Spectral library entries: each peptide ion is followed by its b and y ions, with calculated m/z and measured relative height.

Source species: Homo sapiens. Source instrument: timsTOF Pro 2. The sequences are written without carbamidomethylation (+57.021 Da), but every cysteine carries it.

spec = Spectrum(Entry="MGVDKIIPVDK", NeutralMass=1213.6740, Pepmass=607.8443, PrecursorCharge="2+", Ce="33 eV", msms=[
    (262.140,32,"y2"),
    (361.208,69,"y3"),
    (403.165,35,"b4"),
    (458.261,100,"y4"),
    (531.260,55,"b5"),
    (571.345,45,"y5"),
    (644.344,88,"b6"),
    (684.429,25,"y6"),
    (757.428,24,"b7"),
    (812.524,57,"y7"),
    (927.551,64,"y8"),
    (953.549,36,"b9"),
    (1083.641,13,"y10")
])

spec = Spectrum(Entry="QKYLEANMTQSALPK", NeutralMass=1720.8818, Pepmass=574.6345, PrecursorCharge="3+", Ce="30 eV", msms=[
    (244.166,28,"y2"),
    (357.250,14,"y3"),
    (420.224,8,"b3"),
    (424.219,37,"b7++"),
    (428.287,12,"y4"),
    (515.319,100,"y5"),
    (595.298,6,"y11++"),
    (643.377,32,"y6"),
    (647.808,13,"b11++"),
    (651.840,46,"y12++"),
    (683.327,6,"b12++"),
    (733.388,13,"b6"),
    (744.425,55,"y7"),
    (847.431,41,"b7"),
    (875.466,8,"y8"),
    (978.471,35,"b8"),
    (1079.519,15,"b9"),
    (1189.588,25,"y11"),
    (1465.736,23,"y13")
])

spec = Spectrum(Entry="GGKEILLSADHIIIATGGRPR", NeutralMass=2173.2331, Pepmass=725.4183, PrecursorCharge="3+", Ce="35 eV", msms=[
    (243.140,17,"b5++"),
    (272.172,33,"y2"),
    (356.224,52,"b7++"),
    (357.704,33,"y7++"),
    (372.188,83,"b4"),
    (485.272,58,"b5"),
    (542.316,51,"y5"),
    (561.301,17,"b11++"),
    (595.859,74,"y11++"),
    (598.356,50,"b6"),
    (617.843,57,"b12++"),
    (643.363,33,"y6"),
    (653.373,100,"y12++"),
    (674.385,9,"b13++"),
    (688.891,27,"y13++"),
    (711.440,36,"b7"),
    (714.401,42,"y7"),
    (730.927,8,"b14++"),
    (732.408,38,"y14++"),
    (766.446,31,"b15++"),
    (788.950,99,"y15++"),
    (798.472,17,"b8"),
    (827.485,27,"y8"),
    (845.480,79,"b17++"),
    (845.492,40,"y16++"),
    (869.509,38,"b9"),
    (902.034,10,"y17++"),
    (940.569,35,"y9"),
    (966.555,38,"y18++"),
    (984.536,17,"b10"),
    (1030.602,16,"y19++"),
    (1234.679,9,"b12"),
    (1305.739,34,"y12"),
    (1347.763,29,"b13")
])